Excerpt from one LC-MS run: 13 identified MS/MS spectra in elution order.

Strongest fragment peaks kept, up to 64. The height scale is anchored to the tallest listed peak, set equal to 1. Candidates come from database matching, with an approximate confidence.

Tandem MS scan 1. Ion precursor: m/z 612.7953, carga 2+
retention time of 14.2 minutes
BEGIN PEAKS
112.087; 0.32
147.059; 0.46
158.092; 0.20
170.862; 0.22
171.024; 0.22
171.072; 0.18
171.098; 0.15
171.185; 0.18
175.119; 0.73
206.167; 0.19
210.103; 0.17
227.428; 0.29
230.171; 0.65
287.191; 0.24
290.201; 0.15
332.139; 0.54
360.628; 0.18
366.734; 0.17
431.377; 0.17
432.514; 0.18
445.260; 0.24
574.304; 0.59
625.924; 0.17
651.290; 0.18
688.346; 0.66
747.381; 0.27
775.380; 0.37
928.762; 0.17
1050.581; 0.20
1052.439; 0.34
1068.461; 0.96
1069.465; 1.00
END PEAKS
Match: [+229.1629]-GTGENSTC[+71.0371]R
Est. probability: 90%
Peaks accounted for: y1 175.119; y5 651.290; b1 287.191; b3 445.260; b4 574.304; b5 688.346; b6 775.380; y1-NH3 158.092; y2-NH3 332.139; a6 747.381; immonium R-NH3 112.087; tag ion 230.171

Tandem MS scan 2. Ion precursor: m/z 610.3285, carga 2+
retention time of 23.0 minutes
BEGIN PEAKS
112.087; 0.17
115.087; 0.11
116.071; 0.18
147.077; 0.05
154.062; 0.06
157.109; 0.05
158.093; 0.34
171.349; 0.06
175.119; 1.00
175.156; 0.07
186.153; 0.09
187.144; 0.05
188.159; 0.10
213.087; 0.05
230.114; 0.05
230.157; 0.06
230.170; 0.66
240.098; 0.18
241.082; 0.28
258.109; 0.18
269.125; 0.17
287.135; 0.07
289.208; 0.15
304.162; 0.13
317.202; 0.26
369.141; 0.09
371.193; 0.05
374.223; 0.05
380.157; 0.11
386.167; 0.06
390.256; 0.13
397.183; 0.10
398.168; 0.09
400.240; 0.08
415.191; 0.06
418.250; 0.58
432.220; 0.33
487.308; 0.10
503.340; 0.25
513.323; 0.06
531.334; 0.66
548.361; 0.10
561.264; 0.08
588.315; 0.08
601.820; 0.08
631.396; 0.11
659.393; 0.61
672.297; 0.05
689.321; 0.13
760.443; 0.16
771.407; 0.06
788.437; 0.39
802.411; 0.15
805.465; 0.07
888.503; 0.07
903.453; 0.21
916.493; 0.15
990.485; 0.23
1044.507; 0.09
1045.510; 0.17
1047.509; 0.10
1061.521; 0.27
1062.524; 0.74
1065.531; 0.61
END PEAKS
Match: [TMT6plex]-STIQEQER
Est. probability: 99%
Peaks accounted for: y1 175.119; y2 304.162; y3 432.220; y4 561.264; y5 689.321; y6 802.411; y7 903.453; b1 317.202; b2 418.250; b3 531.334; b4 659.393; b5 788.437; b6 916.493; y1-H2O 157.109; y1-NH3 158.093; y2-NH3 287.135; y3-NH3 415.191; y5-NH3 672.297; b2-H2O 400.240; b3-H2O 513.323; b5-NH3 771.407; a1 289.208; a2 390.256; a3 503.340; a4 631.396; a5 760.443; a6 888.503; precursor-NH3²⁺ 601.820; int QE-CO 230.114; int QE-H2O 240.098; int QE 258.109; int IQE 371.193; int QEQ 386.167; immonium R-NH3 112.087; tag ion 230.170

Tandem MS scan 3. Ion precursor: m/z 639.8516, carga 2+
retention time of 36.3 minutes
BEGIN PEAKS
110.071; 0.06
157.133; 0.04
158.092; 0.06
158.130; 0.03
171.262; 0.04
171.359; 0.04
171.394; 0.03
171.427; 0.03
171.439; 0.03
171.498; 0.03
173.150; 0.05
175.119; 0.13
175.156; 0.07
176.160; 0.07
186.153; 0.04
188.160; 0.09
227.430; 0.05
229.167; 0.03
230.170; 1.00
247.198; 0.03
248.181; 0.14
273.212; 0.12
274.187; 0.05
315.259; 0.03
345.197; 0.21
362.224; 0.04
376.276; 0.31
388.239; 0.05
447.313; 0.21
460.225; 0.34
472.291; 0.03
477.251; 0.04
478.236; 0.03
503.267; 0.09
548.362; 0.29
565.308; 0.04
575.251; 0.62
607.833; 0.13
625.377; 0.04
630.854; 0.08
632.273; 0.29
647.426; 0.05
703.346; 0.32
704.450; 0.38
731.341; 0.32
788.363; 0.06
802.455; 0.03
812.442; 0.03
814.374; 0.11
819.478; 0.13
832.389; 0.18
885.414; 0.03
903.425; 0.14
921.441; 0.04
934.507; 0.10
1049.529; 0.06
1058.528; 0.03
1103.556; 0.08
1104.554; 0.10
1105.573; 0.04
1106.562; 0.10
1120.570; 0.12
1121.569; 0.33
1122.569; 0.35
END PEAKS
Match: [TMT6plex]-DDDGVTAK[TMT6plex]
Est. probability: 99%
Peaks accounted for: y1 376.276; y2 447.313; y3 548.362; y4 647.426; y5 704.450; y6 819.478; y7 934.507; b1 345.197; b2 460.225; b3 575.251; b4 632.273; b5 731.341; b6 832.389; b7 903.425; y6-NH3 802.455; b6-H2O 814.374; b7-H2O 885.414; a5 703.346; tag ion 230.170

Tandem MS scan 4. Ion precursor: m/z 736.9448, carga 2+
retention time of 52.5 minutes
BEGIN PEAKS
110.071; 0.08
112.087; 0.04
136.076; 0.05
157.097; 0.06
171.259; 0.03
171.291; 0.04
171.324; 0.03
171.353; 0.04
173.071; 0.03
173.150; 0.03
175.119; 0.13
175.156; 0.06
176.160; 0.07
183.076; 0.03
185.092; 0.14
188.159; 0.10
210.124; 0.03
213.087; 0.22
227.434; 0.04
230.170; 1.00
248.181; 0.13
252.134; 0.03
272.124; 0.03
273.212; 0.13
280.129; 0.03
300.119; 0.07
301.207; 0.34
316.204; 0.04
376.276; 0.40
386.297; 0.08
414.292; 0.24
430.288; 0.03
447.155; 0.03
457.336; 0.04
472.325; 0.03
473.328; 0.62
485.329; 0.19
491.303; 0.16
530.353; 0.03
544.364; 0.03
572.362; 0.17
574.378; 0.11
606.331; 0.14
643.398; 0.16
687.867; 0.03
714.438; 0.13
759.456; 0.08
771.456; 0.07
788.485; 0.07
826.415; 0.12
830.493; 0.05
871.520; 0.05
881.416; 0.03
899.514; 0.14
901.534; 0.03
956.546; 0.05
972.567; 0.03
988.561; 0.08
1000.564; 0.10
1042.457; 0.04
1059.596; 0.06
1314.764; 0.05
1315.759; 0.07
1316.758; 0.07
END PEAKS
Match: [TMT6plex]-ALASAAGQTPK[TMT6plex]
Est. probability: 99%
Peaks accounted for: y1 376.276; y2 473.328; y3 574.378; y5 759.456; y6 830.493; y7 901.534; y8 988.561; y9 1059.596; b1 301.207; b2 414.292; b3 485.329; b4 572.362; b5 643.398; b6 714.438; b7 771.456; b8 899.514; b9 1000.564; a1 273.212; a2 386.297; a3 457.336; a4 544.364; a8 871.520; a9 972.567; tag ion 230.170

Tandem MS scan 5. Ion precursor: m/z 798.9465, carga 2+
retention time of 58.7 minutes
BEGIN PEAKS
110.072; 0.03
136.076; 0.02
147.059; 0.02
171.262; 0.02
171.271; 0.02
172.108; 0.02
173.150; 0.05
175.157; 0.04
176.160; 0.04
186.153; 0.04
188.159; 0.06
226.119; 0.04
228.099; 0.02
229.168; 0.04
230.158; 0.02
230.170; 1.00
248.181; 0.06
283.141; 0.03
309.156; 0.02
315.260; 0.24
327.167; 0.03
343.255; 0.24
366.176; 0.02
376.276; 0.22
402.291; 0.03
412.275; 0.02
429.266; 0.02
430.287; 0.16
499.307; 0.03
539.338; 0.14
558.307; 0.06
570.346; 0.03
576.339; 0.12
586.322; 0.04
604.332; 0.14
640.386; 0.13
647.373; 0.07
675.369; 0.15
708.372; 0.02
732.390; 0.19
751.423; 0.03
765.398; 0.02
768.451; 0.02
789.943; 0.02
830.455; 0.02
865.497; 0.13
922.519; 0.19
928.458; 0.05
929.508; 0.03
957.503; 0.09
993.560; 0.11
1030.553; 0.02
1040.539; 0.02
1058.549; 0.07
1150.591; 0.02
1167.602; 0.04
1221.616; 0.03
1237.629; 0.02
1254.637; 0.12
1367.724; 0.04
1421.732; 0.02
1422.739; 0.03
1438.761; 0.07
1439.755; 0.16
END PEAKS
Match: [+229.1629]-ISC[+71.0371]AGPQTYK[+229.1629]
Est. probability: 90%
Peaks accounted for: y1 376.276; y2 539.338; y3 640.386; y4 768.451; y5 865.497; y6 922.519; y7 993.560; y8 1167.602; y9 1254.637; b1 343.255; b2 430.287; b3 604.332; b4 675.369; b5 732.390; b7 957.503; b8 1058.549; b9 1221.616; y4-NH3 751.423; b2-H2O 412.275; b3-H2O 586.322; b8-H2O 1040.539; a1 315.260; a2 402.291; a3 576.339; a4 647.373; a7 929.508; a8 1030.553; precursor-H2O²⁺ 789.943; int PQ 226.119; int GPQ 283.141; int PQT-H2O 309.156; int PQT 327.167; immonium Y 136.076; tag ion 230.170

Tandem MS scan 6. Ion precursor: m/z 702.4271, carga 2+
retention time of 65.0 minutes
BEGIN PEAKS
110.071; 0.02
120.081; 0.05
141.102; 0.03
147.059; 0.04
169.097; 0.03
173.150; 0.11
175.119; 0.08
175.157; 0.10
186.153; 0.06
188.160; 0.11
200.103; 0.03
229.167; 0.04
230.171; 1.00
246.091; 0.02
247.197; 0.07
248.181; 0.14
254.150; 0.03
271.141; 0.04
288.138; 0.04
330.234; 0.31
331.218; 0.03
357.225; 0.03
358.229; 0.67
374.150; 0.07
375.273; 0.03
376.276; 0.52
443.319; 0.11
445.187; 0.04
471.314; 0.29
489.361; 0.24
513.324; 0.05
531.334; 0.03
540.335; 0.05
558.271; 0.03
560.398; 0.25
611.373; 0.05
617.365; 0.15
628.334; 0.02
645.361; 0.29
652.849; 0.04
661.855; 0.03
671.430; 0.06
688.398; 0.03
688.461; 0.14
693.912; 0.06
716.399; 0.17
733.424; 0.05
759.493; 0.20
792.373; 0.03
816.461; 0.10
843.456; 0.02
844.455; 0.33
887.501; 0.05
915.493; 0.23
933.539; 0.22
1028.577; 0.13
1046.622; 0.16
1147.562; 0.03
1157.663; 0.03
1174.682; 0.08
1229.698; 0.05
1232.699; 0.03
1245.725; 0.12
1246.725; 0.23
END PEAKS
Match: [+229.1629]-QLC[+71.0371]AQALK[+229.1629]
Est. probability: 90%
Peaks accounted for: y1 376.276; y2 489.361; y3 560.398; y4 688.461; y5 759.493; y6 933.539; y7 1046.622; b1 358.229; b2 471.314; b3 645.361; b4 716.399; b5 844.455; b6 915.493; b7 1028.577; y4-NH3 671.430; b3-NH3 628.334; a1 330.234; a2 443.319; a3 617.365; a4 688.398; a5 816.461; a6 887.501; precursor-NH3²⁺ 693.912; int AQ 200.103; int C[+71.0371]A 246.091; int AQA 271.141; int LC[+71.0371] 288.138; int C[+71.0371]AQ 374.150; int C[+71.0371]AQA 445.187; tag ion 230.171

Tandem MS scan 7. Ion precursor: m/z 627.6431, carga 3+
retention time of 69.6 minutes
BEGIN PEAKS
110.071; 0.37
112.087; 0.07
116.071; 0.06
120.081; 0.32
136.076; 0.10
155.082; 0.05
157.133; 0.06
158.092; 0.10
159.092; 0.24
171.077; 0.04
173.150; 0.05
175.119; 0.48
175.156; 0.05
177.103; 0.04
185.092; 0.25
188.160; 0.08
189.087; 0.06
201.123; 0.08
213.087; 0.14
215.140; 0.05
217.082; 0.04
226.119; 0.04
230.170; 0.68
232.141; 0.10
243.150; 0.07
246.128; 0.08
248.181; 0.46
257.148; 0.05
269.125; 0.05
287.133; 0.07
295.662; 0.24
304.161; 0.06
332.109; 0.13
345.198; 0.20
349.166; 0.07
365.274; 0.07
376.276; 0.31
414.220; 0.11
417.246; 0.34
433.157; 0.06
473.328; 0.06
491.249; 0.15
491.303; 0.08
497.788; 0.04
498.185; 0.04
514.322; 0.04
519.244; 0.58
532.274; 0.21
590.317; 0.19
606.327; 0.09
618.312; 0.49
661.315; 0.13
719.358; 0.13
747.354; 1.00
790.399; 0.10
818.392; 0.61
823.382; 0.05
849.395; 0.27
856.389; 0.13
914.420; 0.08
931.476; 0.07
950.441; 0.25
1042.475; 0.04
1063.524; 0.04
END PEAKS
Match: [+229.1629]-DC[+71.0371]VEALTTSEDIER
Est. probability: 90%
Peaks accounted for: y1 175.119; y2 304.161; y3 417.246; y4 532.274; y5 661.315; y7 849.395; y8 950.441; y9 1063.524; b1 345.198; b2 519.244; b3 618.312; b4 747.354; b5 818.392; b6 931.476; y1-NH3 158.092; y2-NH3 287.133; a2 491.249; a3 590.317; a4 719.358; a5 790.399; int TS-H2O 171.077; int TS 189.087; int LT 215.140; int SE 217.082; int SED 332.109; int TSED 433.157; immonium R-NH3 112.087; tag ion 230.170

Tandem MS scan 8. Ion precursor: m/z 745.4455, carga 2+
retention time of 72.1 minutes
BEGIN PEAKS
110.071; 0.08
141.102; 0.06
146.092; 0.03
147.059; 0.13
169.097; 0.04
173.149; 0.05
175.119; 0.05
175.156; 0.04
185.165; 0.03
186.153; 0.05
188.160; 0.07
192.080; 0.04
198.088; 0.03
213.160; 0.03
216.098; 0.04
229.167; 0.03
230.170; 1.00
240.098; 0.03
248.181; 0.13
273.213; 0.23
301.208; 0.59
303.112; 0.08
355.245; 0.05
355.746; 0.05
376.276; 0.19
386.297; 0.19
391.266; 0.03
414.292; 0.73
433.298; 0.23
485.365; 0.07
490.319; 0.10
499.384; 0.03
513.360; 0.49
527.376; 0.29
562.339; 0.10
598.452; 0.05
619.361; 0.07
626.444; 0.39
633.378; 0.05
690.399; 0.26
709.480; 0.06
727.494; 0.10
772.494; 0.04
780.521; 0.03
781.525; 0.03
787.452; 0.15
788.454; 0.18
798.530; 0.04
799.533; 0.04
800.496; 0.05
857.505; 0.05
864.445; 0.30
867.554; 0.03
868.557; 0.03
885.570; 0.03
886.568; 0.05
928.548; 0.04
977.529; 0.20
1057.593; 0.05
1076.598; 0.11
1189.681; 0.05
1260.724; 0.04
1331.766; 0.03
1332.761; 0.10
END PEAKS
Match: [+229.1629]-AIVIC[+71.0371]GAEGK[+229.1629]
Est. probability: 90%
Peaks accounted for: y1 376.276; y2 433.298; y3 562.339; y4 633.378; y5 690.399; y6 864.445; y7 977.529; y8 1076.598; y9 1189.681; b1 301.208; b2 414.292; b3 513.360; b4 626.444; b5 800.496; b6 857.505; b7 928.548; b8 1057.593; a1 273.213; a2 386.297; a3 485.365; a4 598.452; a5 772.494; int IV-CO 185.165; int IV 213.160; int C[+71.0371]GA 303.112; tag ion 230.170

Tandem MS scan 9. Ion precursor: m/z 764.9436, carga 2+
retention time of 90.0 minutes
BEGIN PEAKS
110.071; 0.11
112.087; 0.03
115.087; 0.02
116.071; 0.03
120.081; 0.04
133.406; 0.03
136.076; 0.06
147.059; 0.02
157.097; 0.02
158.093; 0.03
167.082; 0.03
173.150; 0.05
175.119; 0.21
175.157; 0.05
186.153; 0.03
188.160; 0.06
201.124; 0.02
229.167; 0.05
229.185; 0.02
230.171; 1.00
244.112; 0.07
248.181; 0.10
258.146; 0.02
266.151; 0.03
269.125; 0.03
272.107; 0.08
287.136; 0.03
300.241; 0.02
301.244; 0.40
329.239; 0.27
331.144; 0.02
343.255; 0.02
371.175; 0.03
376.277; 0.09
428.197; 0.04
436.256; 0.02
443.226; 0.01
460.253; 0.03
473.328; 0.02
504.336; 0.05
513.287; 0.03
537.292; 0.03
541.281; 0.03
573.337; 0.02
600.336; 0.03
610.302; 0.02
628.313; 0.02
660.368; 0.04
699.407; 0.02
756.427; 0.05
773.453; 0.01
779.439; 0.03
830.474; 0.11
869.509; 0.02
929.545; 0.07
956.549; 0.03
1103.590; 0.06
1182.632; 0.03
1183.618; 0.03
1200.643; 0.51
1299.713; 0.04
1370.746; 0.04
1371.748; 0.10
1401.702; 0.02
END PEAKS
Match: [+229.1629]-VPC[+71.0371]VGLSIGVER
Est. probability: 90%
Peaks accounted for: y1 175.119; y4 460.253; y5 573.337; y6 660.368; y7 773.453; y8 830.474; y9 929.545; y10 1103.590; y11 1200.643; b1 329.239; b3 600.336; b4 699.407; b5 756.427; b6 869.509; b7 956.549; y1-NH3 158.093; y2-NH3 287.136; y4-NH3 443.226; y11-H2O 1182.632; y11-NH3 1183.618; a1 301.244; int VG 157.097; int LS 201.124; int PC[+71.0371]-CO 244.112; int GLS 258.146; int PC[+71.0371] 272.107; int C[+71.0371]VG 331.144; int PC[+71.0371]V 371.175; int PC[+71.0371]VG 428.197; int PC[+71.0371]VGL 541.281; int PC[+71.0371]VGLS 628.313; immonium R-NH3 112.087; tag ion 230.171

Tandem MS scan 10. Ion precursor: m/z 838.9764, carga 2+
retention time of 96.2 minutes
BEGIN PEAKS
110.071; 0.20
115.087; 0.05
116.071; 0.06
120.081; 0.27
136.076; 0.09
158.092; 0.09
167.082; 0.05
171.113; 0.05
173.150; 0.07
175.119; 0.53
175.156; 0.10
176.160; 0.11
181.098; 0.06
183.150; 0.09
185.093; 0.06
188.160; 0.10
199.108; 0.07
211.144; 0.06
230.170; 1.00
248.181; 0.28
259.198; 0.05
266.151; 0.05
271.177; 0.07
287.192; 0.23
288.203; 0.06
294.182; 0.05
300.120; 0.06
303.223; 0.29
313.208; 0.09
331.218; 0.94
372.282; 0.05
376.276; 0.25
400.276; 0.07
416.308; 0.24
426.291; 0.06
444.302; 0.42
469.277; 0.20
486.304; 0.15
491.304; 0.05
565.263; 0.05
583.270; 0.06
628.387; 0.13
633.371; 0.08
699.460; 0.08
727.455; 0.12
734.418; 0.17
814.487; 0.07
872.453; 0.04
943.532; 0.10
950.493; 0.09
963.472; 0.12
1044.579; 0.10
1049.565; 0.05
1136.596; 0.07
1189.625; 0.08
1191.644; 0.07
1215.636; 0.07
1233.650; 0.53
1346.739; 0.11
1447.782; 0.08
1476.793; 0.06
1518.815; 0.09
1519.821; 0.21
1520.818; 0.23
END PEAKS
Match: [TMT6plex]-TLPSVSETFPTLR
Est. probability: 99%
Peaks accounted for: y1 175.119; y2 288.203; y4 486.304; y5 633.371; y6 734.418; y8 950.493; y9 1049.565; y10 1136.596; y11 1233.650; y12 1346.739; b1 331.218; b2 444.302; b4 628.387; b5 727.455; b6 814.487; b7 943.532; b8 1044.579; b9 1191.644; y1-NH3 158.092; y2-NH3 271.177; y4-NH3 469.277; y11-H2O 1215.636; b2-H2O 426.291; a1 303.223; a2 416.308; a5 699.460; int PS-H2O 167.082; int PT-CO 171.113; int PT-H2O 181.098; int LP-CO 183.150; int PS 185.093; int PT 199.108; int LP 211.144; immonium F 120.081; tag ion 230.170

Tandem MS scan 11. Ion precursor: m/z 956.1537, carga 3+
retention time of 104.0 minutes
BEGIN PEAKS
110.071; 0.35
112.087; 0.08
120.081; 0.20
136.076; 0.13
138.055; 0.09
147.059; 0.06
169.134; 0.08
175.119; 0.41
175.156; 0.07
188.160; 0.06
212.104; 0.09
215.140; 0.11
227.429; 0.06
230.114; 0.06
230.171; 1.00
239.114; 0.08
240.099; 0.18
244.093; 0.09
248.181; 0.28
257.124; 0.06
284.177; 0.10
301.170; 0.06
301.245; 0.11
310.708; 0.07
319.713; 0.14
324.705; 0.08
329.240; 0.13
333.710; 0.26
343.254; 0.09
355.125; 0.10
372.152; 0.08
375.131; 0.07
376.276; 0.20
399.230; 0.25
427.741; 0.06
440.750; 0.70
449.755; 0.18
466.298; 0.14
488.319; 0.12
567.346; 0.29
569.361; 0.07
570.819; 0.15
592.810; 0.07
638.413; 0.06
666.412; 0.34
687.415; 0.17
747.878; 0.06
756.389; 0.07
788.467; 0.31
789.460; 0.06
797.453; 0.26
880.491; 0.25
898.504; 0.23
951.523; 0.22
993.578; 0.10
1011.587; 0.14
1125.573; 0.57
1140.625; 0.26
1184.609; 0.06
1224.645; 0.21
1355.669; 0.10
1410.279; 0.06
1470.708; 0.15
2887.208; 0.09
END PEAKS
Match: [+229.1629]-VHTVMTLEQQDMVC[+71.0371]YTAQTLVR
Est. probability: 90%
Peaks accounted for: y1 175.119; y4 488.319; y6 687.415; y7 788.467; y8 951.523; y9 1125.573; y10 1224.645; y11 1355.669; y12 1470.708; b1 329.240; b2 466.298; b3 567.346; b3²⁺ 284.177; b4 666.412; b4²⁺ 333.710; b5 797.453; b5²⁺ 399.230; b6 898.504; b6²⁺ 449.755; b7 1011.587; b8 1140.625; b8²⁺ 570.819; b11²⁺ 756.389; b4-H2O²⁺ 324.705; b6-H2O 880.491; b6-H2O²⁺ 440.750; b7-H2O 993.578; b11-NH3²⁺ 747.878; a1 301.245; int QT-H2O 212.104; int TL 215.140; int QT 230.114; int HT 239.114; int QD 244.093; int QQ 257.124; int QQD 372.152; int QDM 375.131; immonium H 110.071; immonium R-NH3 112.087; immonium Y 136.076; tag ion 230.171

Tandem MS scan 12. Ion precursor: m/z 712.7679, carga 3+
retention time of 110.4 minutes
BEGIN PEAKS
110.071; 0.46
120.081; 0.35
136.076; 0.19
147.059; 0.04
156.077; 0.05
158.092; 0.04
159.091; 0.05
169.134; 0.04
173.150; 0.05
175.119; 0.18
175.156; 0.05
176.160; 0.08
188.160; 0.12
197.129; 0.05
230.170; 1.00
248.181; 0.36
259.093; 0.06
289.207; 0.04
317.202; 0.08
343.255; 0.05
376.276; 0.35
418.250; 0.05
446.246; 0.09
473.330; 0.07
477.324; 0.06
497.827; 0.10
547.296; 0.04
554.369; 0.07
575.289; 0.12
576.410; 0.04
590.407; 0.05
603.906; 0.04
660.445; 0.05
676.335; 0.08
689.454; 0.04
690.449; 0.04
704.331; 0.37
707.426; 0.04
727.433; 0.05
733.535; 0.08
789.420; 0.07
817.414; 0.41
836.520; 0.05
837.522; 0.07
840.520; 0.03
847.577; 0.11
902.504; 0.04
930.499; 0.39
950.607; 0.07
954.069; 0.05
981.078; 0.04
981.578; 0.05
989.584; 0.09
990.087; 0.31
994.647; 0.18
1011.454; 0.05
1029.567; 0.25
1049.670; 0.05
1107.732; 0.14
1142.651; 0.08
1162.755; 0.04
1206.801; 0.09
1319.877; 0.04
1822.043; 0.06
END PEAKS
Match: [TMT6plex]-SEEELLVIFNK[TMT6plex]K[TMT6plex]
Est. probability: 99%
Peaks accounted for: y1 376.276; y2 733.535; y3 847.577; y4 994.647; y4²⁺ 497.827; y5 1107.732; y5²⁺ 554.369; y6 1206.801; y6²⁺ 603.906; y7 1319.877; y7²⁺ 660.445; b1 317.202; b2 446.246; b3 575.289; b4 704.331; b5 817.414; b6 930.499; b7 1029.567; b8 1142.651; y10-NH3²⁺ 837.522; a1 289.207; a2 418.250; a3 547.296; a4 676.335; a5 789.420; a6 902.504; int EE 259.093; immonium F 120.081; tag ion 230.170

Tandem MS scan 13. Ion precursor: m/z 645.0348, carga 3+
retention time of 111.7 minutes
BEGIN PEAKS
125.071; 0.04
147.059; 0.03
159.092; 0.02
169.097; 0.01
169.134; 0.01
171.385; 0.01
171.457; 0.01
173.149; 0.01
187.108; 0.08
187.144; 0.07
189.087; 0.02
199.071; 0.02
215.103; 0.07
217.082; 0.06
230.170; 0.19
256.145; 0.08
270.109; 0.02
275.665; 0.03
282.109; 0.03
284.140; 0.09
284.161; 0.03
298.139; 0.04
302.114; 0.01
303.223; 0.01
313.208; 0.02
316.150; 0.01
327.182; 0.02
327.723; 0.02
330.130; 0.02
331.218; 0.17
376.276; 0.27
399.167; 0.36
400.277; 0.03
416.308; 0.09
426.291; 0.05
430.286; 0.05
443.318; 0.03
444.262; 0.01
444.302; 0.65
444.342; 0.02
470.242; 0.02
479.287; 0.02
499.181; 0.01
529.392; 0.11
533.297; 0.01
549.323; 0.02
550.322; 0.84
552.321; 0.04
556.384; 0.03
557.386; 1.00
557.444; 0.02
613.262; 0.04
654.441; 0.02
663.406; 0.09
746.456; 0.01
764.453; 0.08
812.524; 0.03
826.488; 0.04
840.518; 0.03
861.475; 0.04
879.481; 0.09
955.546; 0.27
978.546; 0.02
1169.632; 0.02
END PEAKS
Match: [+229.1629]-TIIPWDVDTIC[+71.0371]K[+229.1629]
Est. probability: 90%
Peaks accounted for: y1 376.276; y2 550.322; y2²⁺ 275.665; y3 663.406; y4 764.453; y5 879.481; y6 978.546; b1 331.218; b2 444.302; b3 557.386; b4 654.441; b5 840.518; b6 955.546; b8 1169.632; y2-NH3 533.297; y5-H2O 861.475; b2-H2O 426.291; a1 303.223; a2 416.308; a3 529.392; a5 812.524; int DV-CO 187.108; int DT-CO 189.087; int DT-H2O 199.071; int DV 215.103; int DT 217.082; int PW-CO 256.145; int PW 284.140; int VDT-H2O 298.139; int WD 302.114; int VDT 316.150; int DVD 330.130; int PWD 399.167; int PWDVD 613.262; immonium W 159.092; tag ion 230.170

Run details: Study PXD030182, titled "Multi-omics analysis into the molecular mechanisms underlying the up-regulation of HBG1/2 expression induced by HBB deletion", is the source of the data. Organism(s): Homo sapiens. Sample details: strain: HUDEP2; material: cells; mixed conditions: wild type and HBB knockout. Digestion enzyme: trypsin. Recorded with HCD fragmentation (instrument: LTQ Orbitrap).